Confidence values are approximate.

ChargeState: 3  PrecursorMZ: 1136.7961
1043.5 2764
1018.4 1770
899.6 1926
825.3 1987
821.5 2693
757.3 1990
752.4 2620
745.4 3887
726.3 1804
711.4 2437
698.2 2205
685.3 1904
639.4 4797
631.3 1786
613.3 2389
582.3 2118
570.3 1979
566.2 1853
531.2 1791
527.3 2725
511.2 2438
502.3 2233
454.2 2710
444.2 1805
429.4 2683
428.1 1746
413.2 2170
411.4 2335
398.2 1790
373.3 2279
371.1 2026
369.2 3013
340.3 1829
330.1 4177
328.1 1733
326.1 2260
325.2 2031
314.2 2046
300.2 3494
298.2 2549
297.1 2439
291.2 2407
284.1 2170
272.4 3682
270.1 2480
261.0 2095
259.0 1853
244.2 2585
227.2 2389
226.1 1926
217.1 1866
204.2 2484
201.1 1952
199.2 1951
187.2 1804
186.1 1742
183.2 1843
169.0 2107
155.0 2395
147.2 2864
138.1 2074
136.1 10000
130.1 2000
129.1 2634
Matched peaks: no ion series assigned
Ranking: unidentified
Neutral mass: 3407.366 Da

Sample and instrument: The origin of the sample is Mus musculus. MS/MS acquired on Orbitrap Fusion Lumos. Fragment tolerance: 0.5 m/z.